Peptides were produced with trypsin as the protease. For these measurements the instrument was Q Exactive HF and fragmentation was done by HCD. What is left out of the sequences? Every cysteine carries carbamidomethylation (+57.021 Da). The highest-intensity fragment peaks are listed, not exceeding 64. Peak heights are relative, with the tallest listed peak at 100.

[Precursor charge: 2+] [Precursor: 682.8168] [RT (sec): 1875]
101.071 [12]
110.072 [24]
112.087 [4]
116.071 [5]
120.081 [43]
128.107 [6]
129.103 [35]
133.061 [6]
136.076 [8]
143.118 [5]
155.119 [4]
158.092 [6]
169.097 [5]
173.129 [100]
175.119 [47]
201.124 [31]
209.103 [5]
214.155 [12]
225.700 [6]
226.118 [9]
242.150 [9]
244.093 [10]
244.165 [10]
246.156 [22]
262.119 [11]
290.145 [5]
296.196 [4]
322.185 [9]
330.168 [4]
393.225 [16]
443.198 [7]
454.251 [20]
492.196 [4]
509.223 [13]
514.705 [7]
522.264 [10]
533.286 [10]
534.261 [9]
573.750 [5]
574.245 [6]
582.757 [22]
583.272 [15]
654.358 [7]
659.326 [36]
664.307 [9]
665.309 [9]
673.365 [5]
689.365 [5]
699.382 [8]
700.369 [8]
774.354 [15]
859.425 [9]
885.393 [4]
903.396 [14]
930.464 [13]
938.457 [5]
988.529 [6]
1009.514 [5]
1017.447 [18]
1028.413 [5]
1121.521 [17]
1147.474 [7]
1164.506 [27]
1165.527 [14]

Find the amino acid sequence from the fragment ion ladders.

Charge 2+ and m/z 682.8168 put the neutral mass of the precursor at 1363.619 Da.

y series read C-terminus first; origin at water plus a proton (19.018):
y1 175.119: +156.101 = R
y2 322.185: +147.066 = F
y3 393.225: +71.040 = A
y4 522.264: +129.039 = E
y5 659.326: +137.062 = H
y6 774.354: +115.028 = D
y7 903.396: +129.042 = E
y8 1017.447: +114.051 = N
y9 1164.506: +147.059 = F
Taking the last y ion from MH+ leaves 200.12 = a gap that may be L/I + S, or T + V (this step gives no order)

Putting the steps together: [200.12]FNEDHEAFR. This is not a full sequence.

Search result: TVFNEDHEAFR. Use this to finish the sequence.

200.12 = TV (calculated 200.116)
The peptide's calculated mass is 1363.616 Da.

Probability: 0.99
Peaks accounted for: {"110.072": "imm(H)", "112.087": "imm(R-NH3)", "120.081": "imm(F)", "158.092": "y1-NH3", "173.129": "a2", "175.119": "y1", "201.124": "b2", "244.093": "int. NE", "262.119": "int. FN", "322.185": "y2", "330.168": "y5²⁺", "393.225": "y3", "443.198": "y7-H2O²⁺", "509.223": "y8²⁺", "522.264": "y4", "573.750": "y9-H2O²⁺", "574.245": "b5-NH3", "582.757": "y9²⁺", "659.326": "y5", "774.354": "y6", "885.393": "y7-H2O", "903.396": "y7", "1017.447": "y8", "1147.474": "y9-NH3", "1164.506": "y9"}